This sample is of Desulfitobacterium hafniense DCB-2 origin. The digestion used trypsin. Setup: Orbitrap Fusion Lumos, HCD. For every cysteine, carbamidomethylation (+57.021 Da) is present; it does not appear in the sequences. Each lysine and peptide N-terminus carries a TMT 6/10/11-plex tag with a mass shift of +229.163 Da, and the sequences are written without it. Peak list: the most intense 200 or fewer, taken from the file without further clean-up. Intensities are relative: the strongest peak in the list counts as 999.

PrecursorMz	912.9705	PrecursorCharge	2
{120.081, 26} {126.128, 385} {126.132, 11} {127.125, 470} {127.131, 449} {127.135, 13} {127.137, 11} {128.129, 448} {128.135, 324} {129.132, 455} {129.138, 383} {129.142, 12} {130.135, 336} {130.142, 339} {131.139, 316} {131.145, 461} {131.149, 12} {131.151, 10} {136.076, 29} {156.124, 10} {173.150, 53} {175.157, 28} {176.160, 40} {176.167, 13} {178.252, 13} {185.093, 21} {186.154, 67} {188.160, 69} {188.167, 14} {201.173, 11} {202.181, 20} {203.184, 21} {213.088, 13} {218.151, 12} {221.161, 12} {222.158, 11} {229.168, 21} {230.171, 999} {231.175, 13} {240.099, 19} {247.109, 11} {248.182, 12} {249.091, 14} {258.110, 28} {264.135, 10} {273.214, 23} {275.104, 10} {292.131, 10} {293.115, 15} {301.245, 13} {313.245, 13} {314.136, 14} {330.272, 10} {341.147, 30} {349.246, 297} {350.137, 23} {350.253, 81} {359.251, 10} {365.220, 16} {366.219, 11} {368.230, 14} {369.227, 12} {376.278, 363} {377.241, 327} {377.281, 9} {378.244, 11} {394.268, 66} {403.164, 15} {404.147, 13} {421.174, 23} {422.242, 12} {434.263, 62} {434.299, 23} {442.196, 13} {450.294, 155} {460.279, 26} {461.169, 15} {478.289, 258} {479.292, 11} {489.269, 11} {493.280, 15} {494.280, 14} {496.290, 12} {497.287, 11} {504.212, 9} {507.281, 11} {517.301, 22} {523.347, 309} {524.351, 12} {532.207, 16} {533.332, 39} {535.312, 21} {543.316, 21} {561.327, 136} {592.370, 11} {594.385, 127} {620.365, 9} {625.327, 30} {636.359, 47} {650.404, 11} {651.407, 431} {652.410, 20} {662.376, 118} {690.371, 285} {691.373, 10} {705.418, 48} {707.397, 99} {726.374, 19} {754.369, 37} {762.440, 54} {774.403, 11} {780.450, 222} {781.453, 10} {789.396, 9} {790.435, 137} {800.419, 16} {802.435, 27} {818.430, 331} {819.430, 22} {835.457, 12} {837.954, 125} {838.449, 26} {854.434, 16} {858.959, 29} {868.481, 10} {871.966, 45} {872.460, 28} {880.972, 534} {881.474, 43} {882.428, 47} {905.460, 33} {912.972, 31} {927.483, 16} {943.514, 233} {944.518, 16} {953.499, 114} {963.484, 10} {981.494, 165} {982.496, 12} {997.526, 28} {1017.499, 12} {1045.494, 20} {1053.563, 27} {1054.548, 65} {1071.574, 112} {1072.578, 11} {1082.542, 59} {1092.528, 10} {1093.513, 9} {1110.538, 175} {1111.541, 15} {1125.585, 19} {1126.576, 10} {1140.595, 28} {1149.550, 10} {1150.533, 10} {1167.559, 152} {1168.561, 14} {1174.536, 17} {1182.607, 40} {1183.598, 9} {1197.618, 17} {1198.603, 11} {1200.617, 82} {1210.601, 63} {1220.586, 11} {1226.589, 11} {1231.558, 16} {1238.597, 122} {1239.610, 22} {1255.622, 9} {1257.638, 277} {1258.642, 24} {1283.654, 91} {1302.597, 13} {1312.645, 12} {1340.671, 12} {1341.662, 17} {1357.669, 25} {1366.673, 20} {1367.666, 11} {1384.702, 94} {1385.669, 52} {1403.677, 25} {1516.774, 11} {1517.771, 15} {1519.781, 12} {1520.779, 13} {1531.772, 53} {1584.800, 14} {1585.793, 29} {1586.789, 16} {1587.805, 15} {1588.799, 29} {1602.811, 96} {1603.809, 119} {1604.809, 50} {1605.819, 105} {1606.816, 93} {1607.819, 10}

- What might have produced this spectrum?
  FTM[Oxidation]EQYEGAFK
Estimated confidence: 0.99
Other contenders: none

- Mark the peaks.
  immonium F = 120.081, reporter = 126.128, reporter = 126.132, reporter = 127.125, reporter = 127.131, reporter = 127.135, reporter = 127.137, reporter = 128.129, reporter = 128.135, reporter = 129.132, reporter = 129.138, reporter = 129.142, reporter = 130.135, reporter = 130.142, reporter = 131.139, reporter = 131.145, reporter = 131.149, reporter = 131.151, immonium Y = 136.076, cleaved tag = 230.171, cleaved tag iso1 = 231.175, int. EGA-H2O = 240.099, int. EGA = 258.110, a1 = 349.246, int. YEG = 350.137, y1-NH3 = 359.251, y1 = 376.278, b1 = 377.241, y1 iso1 = 377.281, b1 iso1 = 378.244, int. EQY-H2O = 403.164, int. EQY = 421.174, a2 = 450.294, b2-H2O = 460.279, b2 = 478.289, b2 iso1 = 479.292, y2 = 523.347, y2 iso1 = 524.351, b3-CH4SO = 561.327, y3 = 594.385, b3 = 625.327, y4 = 651.407, y4 iso1 = 652.410, b4-CH4SO = 690.371, b4-CH4SO iso1 = 691.373, a4 = 726.374, b4 = 754.369, y5-H2O = 762.440, y5 = 780.450, y5 iso1 = 781.453, b5-CH4SO = 818.430, b5-CH4SO iso1 = 819.430, a5 = 854.434, precursor-CH4SO++ = 880.972, precursor-CH4SO++ iso1 = 881.474, b5 = 882.428, precursor++ = 912.972, y6 = 943.514, y6 iso1 = 944.518, b6-CH4SO = 981.494, b6-CH4SO iso1 = 982.496, a6 = 1017.499, b6 = 1045.494, y7-H2O = 1053.563, y7-NH3 = 1054.548, y7 = 1071.574, y7 iso1 = 1072.578, b7-CH4SO = 1110.538, b7-CH4SO iso1 = 1111.541, b8-CH4SO = 1167.559, b8-CH4SO iso1 = 1168.561, b7 = 1174.536, y8-H2O = 1182.607, y8 = 1200.617, b8 = 1231.558, b9-CH4SO = 1238.597, b9-CH4SO iso1 = 1239.610, y9-CH4SO = 1283.654, b9 = 1302.597, y10-CH4SO = 1384.702, b10-CH4SO = 1385.669

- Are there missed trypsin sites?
  There are none.

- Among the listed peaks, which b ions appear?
  b1, b2, b3, b4, b5, b6, b7, b8 and b9.